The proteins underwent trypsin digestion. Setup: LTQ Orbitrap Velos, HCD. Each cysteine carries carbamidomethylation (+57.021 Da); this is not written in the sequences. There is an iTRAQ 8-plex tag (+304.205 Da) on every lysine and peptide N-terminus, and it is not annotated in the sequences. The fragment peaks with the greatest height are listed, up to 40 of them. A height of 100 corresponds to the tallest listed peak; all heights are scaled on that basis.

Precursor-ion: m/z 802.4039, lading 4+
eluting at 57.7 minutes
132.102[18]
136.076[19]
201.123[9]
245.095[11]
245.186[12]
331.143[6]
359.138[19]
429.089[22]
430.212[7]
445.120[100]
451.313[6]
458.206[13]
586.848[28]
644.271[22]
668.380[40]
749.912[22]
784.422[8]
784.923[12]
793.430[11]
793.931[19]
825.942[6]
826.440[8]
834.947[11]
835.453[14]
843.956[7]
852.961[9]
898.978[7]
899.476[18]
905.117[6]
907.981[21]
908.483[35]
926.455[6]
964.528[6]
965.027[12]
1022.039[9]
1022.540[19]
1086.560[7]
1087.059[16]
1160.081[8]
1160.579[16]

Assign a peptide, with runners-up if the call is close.
ILRDIEQYYSTQIDEM(ox)PM(ox)NVADLI (99%)

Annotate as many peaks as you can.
{"y1": 132.102, "immonium Y": 136.076, "internal M(ox)P": 245.095, "y2": 245.186, "internal PM(ox)N": 359.138, "internal PM(ox)NV": 458.206, "b7^2": 586.848, "internal PM(ox)NVAD": 644.271, "b8^2": 668.380, "b9^2": 749.912, "b10-18^2": 784.422, "b10-17^2": 784.923, "b10^2": 793.430, "b10^2 M+1": 793.931, "b11-18^2": 834.947, "b11-17^2": 835.453, "b11^2": 843.956, "b12-18^2": 898.978, "b12-17^2": 899.476, "b12^2": 907.981, "b12^2 M+1": 908.483, "b13^2": 964.528, "b13^2 M+1": 965.027, "b14^2": 1022.039, "b14^2 M+1": 1022.540, "b15^2": 1086.560, "b15^2 M+1": 1087.059, "b16^2": 1160.081, "b16^2 M+1": 1160.579}

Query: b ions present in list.
b7, b8, b9, b10, b11, b12, b13, b14, b15 and b16.

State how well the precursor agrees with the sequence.
Using the theoretical m/z of 802.4030, one obtains an error of +1.1 ppm.

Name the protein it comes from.
Eukaryotic initiation factor 4A-III (Eif4a3, Q3B8Q2, Rattus norvegicus), residues 388 to 411.

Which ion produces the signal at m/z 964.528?
You are looking at b13^2 at m/z 964.528, which corresponds to the first 13 residues (ILRDIEQYYSTQI), charge 2+.